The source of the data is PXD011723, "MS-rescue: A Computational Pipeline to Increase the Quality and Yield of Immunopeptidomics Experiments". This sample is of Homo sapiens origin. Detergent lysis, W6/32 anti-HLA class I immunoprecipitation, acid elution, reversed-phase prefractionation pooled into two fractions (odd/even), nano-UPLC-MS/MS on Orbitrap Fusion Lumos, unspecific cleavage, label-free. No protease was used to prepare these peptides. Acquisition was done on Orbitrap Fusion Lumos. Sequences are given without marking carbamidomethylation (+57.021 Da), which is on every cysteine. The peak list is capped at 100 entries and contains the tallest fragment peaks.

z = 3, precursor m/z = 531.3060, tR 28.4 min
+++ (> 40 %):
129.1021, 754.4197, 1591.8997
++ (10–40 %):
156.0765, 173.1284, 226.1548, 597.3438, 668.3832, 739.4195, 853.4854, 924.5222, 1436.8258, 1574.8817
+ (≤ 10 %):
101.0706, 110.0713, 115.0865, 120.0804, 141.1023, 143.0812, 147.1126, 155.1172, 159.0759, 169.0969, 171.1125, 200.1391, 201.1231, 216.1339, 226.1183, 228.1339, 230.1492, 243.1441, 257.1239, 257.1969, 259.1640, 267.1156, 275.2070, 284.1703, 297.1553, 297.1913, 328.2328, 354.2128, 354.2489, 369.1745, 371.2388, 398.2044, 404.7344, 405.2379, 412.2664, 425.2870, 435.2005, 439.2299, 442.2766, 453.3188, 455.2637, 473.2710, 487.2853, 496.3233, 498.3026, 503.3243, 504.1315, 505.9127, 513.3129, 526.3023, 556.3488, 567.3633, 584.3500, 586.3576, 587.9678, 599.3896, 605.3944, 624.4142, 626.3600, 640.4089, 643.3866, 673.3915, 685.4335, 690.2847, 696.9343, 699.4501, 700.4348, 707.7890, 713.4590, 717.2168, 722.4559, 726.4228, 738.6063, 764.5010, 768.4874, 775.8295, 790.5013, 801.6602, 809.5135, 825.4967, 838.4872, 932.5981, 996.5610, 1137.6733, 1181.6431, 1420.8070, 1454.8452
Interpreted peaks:
156.0765	y1
284.1703	y2
412.2664	y3
526.3023	y4
597.3438	y5
668.3832	y6
739.4195	y7
838.4872	y8
455.2637	y13+++
498.3026	b4
626.3600	b6
754.4197	b7
853.4854	b8
924.5222	b9
1436.8258	b14
201.1231	a2
726.4228	a7
825.4967	a8
1591.8997	p
257.1239	internal AGQ
371.2388	internal NKK
442.2766	internal ANKK
101.0706	imm Q
110.0713	imm H
Suggested sequence: LDRIAGQVAAANKKH, probability 0.99
Modifications: none
Share of listed intensity explained: 55%
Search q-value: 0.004
From protein: Small ribosomal subunit protein eS19 (RPS19, P39019)
Protein's organism: Homo sapiens
Observed mass: 1590.896 Da